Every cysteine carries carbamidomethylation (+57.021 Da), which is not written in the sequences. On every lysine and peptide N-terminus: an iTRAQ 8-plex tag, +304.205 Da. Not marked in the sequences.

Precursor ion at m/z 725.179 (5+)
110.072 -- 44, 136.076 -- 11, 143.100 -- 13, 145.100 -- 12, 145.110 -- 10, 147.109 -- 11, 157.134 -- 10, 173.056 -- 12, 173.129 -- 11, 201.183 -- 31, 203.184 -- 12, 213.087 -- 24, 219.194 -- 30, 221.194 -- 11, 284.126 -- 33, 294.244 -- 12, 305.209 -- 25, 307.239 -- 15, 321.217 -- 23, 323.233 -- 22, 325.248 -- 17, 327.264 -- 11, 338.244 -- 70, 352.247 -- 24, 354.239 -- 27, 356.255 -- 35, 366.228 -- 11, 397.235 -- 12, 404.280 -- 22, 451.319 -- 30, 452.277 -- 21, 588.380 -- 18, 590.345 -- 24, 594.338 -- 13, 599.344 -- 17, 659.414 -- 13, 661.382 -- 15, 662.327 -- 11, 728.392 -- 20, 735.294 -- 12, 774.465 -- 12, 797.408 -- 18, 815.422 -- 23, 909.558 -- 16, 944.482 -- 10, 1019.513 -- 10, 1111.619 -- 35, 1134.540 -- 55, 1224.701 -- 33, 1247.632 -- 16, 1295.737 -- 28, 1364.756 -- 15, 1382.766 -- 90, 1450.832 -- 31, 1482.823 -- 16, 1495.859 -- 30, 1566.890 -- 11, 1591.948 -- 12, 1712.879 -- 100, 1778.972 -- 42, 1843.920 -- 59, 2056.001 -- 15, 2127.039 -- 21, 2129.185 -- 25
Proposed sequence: VADALTNAVAH(+15.99)VDDMPN(+0.98)ALSALSDLHAHK, 65%; else VADALTNAVAHVDDM(+15.99)PN(+0.98)ALSALSDLHAHK, 20%; else VADALTN(+0.98)AVAHVDDM(+15.99)PNALSALSDLHAHK, 10%
Measured neutral mass: 3620.859 Da
Peak labels under the best match:
110.072 -- 44 <imm H>, 136.076 -- 11 <?>, 143.100 -- 13 <?>, 145.100 -- 12 <?>, 145.110 -- 10 <?>, 147.109 -- 11 <?>, 157.134 -- 10 <?>, 173.056 -- 12 <?>, 173.129 -- 11 <?>, 201.183 -- 31 <?>, 203.184 -- 12 <?>, 213.087 -- 24 <int(PN(+0.98))>, 219.194 -- 30 <?>, 221.194 -- 11 <?>, 284.126 -- 33 <int(PN(+0.98)A)>, 294.244 -- 12 <?>, 305.209 -- 25 <?>, 307.239 -- 15 <?>, 321.217 -- 23 <?>, 323.233 -- 22 <?>, 325.248 -- 17 <?>, 327.264 -- 11 <?>, 338.244 -- 70 <?>, 352.247 -- 24 <?>, 354.239 -- 27 <?>, 356.255 -- 35 <?>, 366.228 -- 11 <?>, 397.235 -- 12 <?>, 404.280 -- 22 <b1>, 451.319 -- 30 <y1>, 452.277 -- 21 <?>, 588.380 -- 18 <y2>, 590.345 -- 24 <b3>, 594.338 -- 13 <?>, 599.344 -- 17 <?>, 659.414 -- 13 <y3>, 661.382 -- 15 <b4>, 662.327 -- 11 <?>, 728.392 -- 20 <?>, 735.294 -- 12 <?>, 774.465 -- 12 <b5>, 797.408 -- 18 <?>, 815.422 -- 23 <?>, 909.558 -- 16 <y5>, 944.482 -- 10 <?>, 1019.513 -- 10 <?>, 1111.619 -- 35 <y7>, 1134.540 -- 55 <?>, 1224.701 -- 33 <y8>, 1247.632 -- 16 <b22-NH3(2+)>, 1295.737 -- 28 <y9>, 1364.756 -- 15 <y10-H2O>, 1382.766 -- 90 <y10>, 1450.832 -- 31 <?>, 1482.823 -- 16 <b12>, 1495.859 -- 30 <y11>, 1566.890 -- 11 <y12>, 1591.948 -- 12 <?>, 1712.879 -- 100 <b14>, 1778.972 -- 42 <y14>, 1843.920 -- 59 <b15>, 2056.001 -- 15 <b17>, 2127.039 -- 21 <b18>, 2129.185 -- 25 <?>

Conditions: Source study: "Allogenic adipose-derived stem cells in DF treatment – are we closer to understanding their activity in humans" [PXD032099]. Organism(s): Homo sapiens. Recorded for this sample: material: wound scraping; clinical group: neuropathic diabetic foot ulcer. The proteins underwent trypsin digestion. Instrument | Q Exactive. Fragment m/z values are singly charged equivalents where a charge could be assigned, and as recorded otherwise.